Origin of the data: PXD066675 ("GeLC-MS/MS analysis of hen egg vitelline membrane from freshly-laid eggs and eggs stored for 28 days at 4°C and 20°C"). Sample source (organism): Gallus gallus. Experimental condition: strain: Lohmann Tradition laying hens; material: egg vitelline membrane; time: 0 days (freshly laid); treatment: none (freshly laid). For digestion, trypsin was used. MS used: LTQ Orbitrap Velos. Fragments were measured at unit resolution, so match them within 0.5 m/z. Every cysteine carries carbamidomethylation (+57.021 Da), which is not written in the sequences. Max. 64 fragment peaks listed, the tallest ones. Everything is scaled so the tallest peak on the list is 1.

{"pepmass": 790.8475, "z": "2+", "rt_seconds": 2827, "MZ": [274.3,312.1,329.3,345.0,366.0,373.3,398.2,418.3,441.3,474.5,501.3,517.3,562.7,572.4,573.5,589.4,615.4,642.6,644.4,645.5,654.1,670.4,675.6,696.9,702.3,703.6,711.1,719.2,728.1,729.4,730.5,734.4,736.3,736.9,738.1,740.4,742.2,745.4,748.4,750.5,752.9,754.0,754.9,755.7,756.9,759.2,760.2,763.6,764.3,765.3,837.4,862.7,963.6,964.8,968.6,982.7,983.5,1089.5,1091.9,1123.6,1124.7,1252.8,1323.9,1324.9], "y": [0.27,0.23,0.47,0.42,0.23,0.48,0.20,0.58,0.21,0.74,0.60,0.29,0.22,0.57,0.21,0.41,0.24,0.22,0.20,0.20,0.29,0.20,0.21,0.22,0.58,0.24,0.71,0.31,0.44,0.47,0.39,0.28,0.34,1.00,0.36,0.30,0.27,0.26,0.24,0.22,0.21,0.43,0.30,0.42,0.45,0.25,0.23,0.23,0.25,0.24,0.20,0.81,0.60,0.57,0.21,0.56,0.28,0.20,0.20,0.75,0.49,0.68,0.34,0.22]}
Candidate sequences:
* CPAECTCLDTVVR | 99%
Modifications: only the fixed ones
Elemental formula: C62H105N19O23S3
Error: +0.7 ppm
Explained intensity: 35%
Cleavages seen: 11 of 12
Precursor neutral mass: 1579.680 Da
Fragment assignments:
274.3	y2+
329.3	b3+
373.3	y3+
474.5	y4+
562.7	y9++
589.4	y5+
702.3	y6+
711.1	y12++
719.2	b6+
862.7	y7+
963.6	y8+
1089.5	b9-H2O+
1123.6	y9+
1124.7	y9+ isotope
1252.8	y10+
1323.9	y11+
1324.9	y11+ isotope